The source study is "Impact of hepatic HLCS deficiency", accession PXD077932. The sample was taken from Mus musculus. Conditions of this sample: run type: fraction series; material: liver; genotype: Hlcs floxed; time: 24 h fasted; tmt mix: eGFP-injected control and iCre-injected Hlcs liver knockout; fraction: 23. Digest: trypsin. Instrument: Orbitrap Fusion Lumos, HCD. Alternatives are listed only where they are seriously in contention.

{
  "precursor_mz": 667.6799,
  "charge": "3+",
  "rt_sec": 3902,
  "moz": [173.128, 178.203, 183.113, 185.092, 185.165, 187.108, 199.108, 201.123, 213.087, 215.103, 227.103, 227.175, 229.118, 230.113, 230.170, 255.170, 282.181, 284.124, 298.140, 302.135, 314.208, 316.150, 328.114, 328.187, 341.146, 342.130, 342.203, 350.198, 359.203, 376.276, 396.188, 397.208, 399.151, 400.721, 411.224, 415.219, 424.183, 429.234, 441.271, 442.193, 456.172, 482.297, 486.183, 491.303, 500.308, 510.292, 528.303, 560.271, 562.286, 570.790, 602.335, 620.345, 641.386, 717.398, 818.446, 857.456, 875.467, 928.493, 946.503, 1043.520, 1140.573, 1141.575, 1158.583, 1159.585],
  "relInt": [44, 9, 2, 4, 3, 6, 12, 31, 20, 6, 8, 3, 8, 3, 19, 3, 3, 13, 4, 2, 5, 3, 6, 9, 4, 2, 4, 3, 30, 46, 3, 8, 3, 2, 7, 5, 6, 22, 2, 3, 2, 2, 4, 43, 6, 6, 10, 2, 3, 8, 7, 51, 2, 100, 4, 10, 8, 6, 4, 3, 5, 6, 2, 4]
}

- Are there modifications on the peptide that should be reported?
  Reportable modification: yes; a TMT 6/10/11-plex tag on K17.

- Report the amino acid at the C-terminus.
  It is lysine (K).

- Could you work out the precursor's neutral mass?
  Neutral mass: 2000.018 Da; formula: (m/z − 1.00728) × 3.

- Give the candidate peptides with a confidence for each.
  SLLDVISDPDAGTPEDK[TMT6plex]
Certainty: 99%

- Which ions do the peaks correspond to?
  y1 376.28, y2 491.30, y3 620.35, y4 717.40, y4^2 359.20, y5 818.45, y6 875.47, y7 946.50, y9 1158.58, b2 201.12, b3 314.21, b4 429.23, b5 528.30, b6 641.39, y3-H2O 602.34, y4-H2O^2 350.20, y5-H2O^2 400.72, y6-H2O 857.46, y7-H2O 928.49, y8-H2O 1043.52, y9-H2O 1140.57, y9-H2O^2 570.79, b2-H2O 183.11, b4-H2O 411.22, b5-H2O 510.29, a2 173.13, a5 500.31, internal DP-CO 185.09, internal DV-CO 187.11, internal TP 199.11, internal DP 213.09, internal DV 215.10, internal PE 227.10, internal LL 227.18, internal LD 229.12, internal AGT 230.11, internal PDA 284.12, internal ISD-H2O 298.14, internal ISD 316.15, internal DPD 328.11, internal LDV 328.19, internal PDAG 341.15, internal PED 342.13, internal LLD 342.20, internal DPDA 399.15, internal DVIS 415.22, internal LLDV 441.27, internal PDAGT 442.19, tag ion 230.17, y9-H2O+i 1141.58

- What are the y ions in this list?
  y1, y2, y3, y4, y5, y6, y7 and y9.

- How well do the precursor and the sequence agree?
  With a calculated m/z of 667.6790, the error comes to +1.3 ppm.